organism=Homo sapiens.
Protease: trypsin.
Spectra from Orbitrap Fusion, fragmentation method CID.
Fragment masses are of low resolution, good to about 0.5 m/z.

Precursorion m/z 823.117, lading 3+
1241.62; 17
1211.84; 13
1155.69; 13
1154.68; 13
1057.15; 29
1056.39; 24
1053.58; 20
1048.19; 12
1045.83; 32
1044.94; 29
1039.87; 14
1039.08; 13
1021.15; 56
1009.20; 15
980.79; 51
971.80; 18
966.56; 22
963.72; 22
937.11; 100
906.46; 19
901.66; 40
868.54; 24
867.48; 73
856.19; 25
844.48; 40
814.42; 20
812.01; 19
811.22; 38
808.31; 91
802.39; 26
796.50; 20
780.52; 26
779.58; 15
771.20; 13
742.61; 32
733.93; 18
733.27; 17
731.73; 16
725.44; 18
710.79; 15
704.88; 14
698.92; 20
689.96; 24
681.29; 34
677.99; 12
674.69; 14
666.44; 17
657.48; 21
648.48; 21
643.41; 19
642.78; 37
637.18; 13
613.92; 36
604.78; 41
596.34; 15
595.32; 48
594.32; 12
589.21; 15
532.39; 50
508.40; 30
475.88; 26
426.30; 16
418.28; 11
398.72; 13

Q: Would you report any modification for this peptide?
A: Yes, specifically a TMTpro tag on the N-terminus and a TMTpro tag on K18.

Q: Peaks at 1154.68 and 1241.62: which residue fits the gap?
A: Here the gap is 86.94, a match for serine (S) with its residue mass of 87.03.

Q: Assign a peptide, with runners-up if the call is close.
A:
#1 [+304.2071]-IPAHQVLYSTSGENASGK[+304.2071] - 0.99

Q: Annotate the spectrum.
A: 418.28 (b1), 426.30 (b5^2+), 475.88 (b6^2+), 508.40 (y2), 532.39 (b7^2+), 595.32 (y3), 596.34 (y3 iso1), 613.92 (b8^2+), 648.48 (y4-18 or b9-18^2+), 657.48 (b9^2+), 666.44 (y4), 742.61 (b11-18^2+), 771.20 (b12-18^2+), 780.52 (y5), 844.48 (b13^2+), 901.66 (b14^2+), 937.11 (b15^2+), 966.56 (y7), 980.79 (b16^2+), 1009.20 (b17^2+), 1053.58 (y8), 1154.68 (y9), 1241.62 (y10)